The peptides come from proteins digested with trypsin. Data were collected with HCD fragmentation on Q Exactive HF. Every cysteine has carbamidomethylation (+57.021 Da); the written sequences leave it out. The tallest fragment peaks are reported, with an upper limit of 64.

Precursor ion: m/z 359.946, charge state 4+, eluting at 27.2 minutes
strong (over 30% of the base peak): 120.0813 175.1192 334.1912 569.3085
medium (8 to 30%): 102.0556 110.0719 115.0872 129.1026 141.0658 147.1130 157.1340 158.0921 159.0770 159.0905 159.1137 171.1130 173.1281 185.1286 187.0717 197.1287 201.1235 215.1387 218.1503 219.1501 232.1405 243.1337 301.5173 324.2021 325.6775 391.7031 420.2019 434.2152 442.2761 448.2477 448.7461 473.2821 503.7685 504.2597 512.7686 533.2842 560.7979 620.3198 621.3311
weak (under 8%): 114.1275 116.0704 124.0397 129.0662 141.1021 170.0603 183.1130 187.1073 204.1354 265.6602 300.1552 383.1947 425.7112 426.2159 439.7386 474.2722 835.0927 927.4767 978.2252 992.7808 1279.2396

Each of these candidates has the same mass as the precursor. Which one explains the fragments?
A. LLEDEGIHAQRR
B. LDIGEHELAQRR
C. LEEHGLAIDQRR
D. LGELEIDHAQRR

Candidate D. Matched b and y ions per candidate: 3 for A, 3 for B, 2 for C and 9 for D.

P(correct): 99%
Fragment annotation: y1 175.1192, y5++ 334.1912, y9++ 569.3085, y8++ 512.7686, y5-NH3++ 325.6775, imm. E 102.0556, y7++ isotope 448.7461, imm. H 110.0719, y7++ 448.2477, y8-NH3++ 504.2597, y6++ 391.7031, y1-NH3 158.0921, y9-NH3++ 560.7979, b2 171.1130, y6-NH3++ 383.1947, b3 300.1552, y4++ 265.6602